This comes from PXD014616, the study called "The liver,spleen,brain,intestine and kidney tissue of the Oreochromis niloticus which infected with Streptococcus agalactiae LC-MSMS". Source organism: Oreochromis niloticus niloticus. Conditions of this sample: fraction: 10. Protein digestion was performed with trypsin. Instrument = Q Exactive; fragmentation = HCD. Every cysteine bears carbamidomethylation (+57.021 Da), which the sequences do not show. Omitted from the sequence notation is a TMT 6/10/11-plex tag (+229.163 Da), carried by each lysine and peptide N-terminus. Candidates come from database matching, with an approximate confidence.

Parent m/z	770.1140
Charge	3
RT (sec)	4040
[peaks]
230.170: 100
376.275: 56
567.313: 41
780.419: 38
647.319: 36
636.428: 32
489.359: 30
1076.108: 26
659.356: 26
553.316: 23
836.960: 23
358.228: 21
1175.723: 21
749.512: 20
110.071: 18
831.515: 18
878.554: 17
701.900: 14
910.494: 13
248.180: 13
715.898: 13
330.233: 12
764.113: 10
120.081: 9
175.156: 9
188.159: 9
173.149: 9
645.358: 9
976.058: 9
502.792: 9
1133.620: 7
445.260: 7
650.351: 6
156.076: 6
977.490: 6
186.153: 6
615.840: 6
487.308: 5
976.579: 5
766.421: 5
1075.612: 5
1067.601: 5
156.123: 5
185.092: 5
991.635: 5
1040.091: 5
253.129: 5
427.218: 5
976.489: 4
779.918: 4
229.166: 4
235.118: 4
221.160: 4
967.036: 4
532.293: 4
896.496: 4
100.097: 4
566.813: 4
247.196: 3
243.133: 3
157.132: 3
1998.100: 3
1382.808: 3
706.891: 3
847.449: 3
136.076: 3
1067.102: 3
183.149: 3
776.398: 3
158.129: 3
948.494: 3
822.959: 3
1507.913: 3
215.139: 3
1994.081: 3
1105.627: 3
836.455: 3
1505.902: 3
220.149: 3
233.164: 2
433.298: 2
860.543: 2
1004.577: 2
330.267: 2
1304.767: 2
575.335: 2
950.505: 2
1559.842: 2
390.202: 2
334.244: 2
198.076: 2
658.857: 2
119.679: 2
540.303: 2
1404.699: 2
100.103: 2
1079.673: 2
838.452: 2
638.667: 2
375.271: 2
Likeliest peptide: QSSDKEPSIELFIK
Posterior probability: 99%
Runners-up: nothing close
PTMs: only the fixed ones
Formula: C96[13C]12H177N20[15N]3O31
Mass error: -4.0 ppm
Backbone bonds with an ion: 13 of 13
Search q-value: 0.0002
Source protein: Chloride intracellular channel protein (CLIC2, A0A669DZB3)
Position in protein: 5-18
Peak identities: 230.170 -> tag ion, 376.275 -> y1, 567.313 -> b6^2, 780.419 -> b10^2, 647.319 -> b4, 636.428 -> y3, 489.359 -> y2, 659.356 -> b8^2, 836.960 -> b11^2, 358.228 -> b1, 1175.723 -> y8, 749.512 -> y4, 831.515 -> y10^2, 878.554 -> y5, 910.494 -> b12^2, 715.898 -> b9^2, 330.233 -> a1, 764.113 -> prec-H2O^3, 120.081 -> imm. F, 976.058 -> y13^2, 502.792 -> b5^2, 1133.620 -> b6, 445.260 -> b2, 650.351 -> b8-H2O^2, 615.840 -> b7^2, 487.308 -> internal-KE, 976.579 -> a5, 185.092 -> internal-PS, 991.635 -> y6, 427.218 -> internal-EPSI, 967.036 -> b13^2, 532.293 -> b3, 243.133 -> internal-IE, 706.891 -> b9-H2O^2, 215.139 -> internal-IE-CO, 1105.627 -> a6, 860.543 -> y5-H2O, 1004.577 -> b5, 1304.767 -> y9, 1559.842 -> b10, 390.202 -> internal-ELF, 540.303 -> internal-PSIEL